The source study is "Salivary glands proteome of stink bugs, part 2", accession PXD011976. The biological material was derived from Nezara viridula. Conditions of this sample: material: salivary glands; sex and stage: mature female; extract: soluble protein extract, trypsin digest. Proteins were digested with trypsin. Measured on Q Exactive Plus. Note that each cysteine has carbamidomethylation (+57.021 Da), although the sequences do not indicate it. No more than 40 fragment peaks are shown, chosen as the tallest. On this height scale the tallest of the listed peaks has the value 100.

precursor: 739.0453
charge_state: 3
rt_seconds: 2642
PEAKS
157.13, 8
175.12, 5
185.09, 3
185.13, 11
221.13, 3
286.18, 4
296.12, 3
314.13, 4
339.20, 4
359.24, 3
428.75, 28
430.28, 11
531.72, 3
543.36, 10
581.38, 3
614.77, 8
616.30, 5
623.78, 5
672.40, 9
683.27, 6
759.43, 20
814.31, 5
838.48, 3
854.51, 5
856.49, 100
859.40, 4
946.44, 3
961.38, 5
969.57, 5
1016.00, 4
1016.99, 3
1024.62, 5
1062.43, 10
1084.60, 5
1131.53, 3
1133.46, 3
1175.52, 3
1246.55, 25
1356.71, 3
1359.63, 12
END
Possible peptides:
* LATFMSHASGQDLPSEIAALR - 0.99
Formula: C96H155N27O31S
Calculated monoisotopic mass: 2214.1103 Da
Precursor error: +1.7 ppm
Explained intensity: 81%
Bond coverage: 13 of 20
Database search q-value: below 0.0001
Protein: Eukaryotic translation initiation factor 3 subunit L (NEZAVI_LOCUS8420, A0A9P0HB90)
Taxon: Nezara viridula
Labelled peaks:
856.49,y8
428.75,y8++
1246.55,b12
759.43,y7
1359.63,b13
185.13,b2
430.28,y4
543.36,y5
672.40,y6
157.13,a2
614.77,b12-H2O++
175.12,y1
1084.60,y10
623.78,b12++
969.57,y9
1016.00,y19++
286.18,b3
314.13,internal PSE
296.12,internal PSE-H2O
838.48,y8-H2O
359.24,y3
946.44,b9
1131.53,b11
185.09,internal PS
1356.71,y13